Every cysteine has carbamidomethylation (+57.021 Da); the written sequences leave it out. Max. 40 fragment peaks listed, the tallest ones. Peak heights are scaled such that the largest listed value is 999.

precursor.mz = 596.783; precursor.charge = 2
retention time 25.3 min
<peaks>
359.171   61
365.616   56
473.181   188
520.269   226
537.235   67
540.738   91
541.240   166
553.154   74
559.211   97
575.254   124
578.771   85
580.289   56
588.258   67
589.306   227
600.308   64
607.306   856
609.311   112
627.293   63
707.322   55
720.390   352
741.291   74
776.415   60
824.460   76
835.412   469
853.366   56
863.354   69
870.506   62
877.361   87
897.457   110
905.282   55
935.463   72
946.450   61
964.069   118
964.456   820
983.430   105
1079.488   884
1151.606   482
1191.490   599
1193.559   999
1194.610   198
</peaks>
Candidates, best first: {"LDEDISPEFK": "almost certain, 99%"}
Mods: none; Molecular formula: C53H81N11O20; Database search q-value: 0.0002; Source protein: Cap binding protein (PDIGIT_LOCUS6274, A0A9W4UE49); Residues: 724-733; Precursor neutral mass: 1191.551 Da; Order taken from the database: P7-K10
Annotation: 473.181 -> b(4), 520.269 -> y(4), 607.306 -> y(5), 720.390 -> y(6), 835.412 -> y(7), 946.450 -> y(8)-H2O, 964.456 -> y(8), 1079.488 -> y(9)

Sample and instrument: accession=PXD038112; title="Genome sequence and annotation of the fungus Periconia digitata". Sample species: Periconia digitata. Conditions of this sample: strain: Y3 (CNCM I-4278); material: mycelium. enzyme=trypsin. Data were collected on timsTOF Pro.